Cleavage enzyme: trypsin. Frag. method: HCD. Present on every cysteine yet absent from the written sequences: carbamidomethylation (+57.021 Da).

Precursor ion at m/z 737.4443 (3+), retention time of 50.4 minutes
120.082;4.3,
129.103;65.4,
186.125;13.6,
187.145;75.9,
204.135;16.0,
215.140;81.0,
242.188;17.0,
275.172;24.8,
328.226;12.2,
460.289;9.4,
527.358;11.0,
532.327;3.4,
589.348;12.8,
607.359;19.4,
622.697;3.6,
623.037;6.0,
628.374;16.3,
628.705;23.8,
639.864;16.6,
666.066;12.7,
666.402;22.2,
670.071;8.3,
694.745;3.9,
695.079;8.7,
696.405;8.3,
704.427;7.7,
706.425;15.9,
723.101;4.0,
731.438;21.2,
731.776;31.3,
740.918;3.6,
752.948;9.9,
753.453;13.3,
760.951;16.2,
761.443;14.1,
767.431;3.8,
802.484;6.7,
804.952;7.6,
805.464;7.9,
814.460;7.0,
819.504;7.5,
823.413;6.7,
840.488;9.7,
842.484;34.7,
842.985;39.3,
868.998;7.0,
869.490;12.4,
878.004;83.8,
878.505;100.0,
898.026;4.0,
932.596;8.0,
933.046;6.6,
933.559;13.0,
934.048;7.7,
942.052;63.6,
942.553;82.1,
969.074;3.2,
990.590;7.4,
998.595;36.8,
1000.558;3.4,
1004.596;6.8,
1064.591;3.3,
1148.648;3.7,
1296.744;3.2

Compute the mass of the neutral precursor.
(m/z − 1.00728) × 3 = 2209.311 Da.

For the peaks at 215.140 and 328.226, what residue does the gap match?
The spacing comes out at 113.086. That corresponds to leucine or isoleucine (L/I), residue mass 113.084.

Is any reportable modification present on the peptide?
No modification to report.

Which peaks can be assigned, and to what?
204.14 y2 | 275.17 y3 | 460.29 y5 | 607.36 y6 | 706.43 y7 | 819.50 y8 | 932.60 y9 | 760.95 y14^2 | 842.48 y15^2 | 878.00 y16^2 | 942.05 y17^2 | 628.37 y17^3 | 998.60 y18^2 | 666.07 y18^3 | 215.14 b2 | 328.23 b3 | 527.36 b5 | 639.86 b11^2 | 696.41 b12^2 | 752.95 b13^2 | 802.48 b14^2 | 129.10 y1-H2O | 186.13 y2-H2O | 869.00 y16-H2O^2 | 869.49 y16-NH3^2 | 933.05 y17-H2O^2 | 187.15 a2 | 731.44 parent-H2O^3 | 242.19 IK internal | 120.08 imm F | 628.71 y17^3+i | 666.40 y18^3+i | 731.78 parent-H2O^3+i | 753.45 b13^2+i | 842.99 y15^2+i | 878.51 y16^2+i | 942.55 y17^2+i

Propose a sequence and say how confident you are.
TLIKAYGIRFDIIVFGKAGK
Conf.: 0.99
Runners-up: none in contention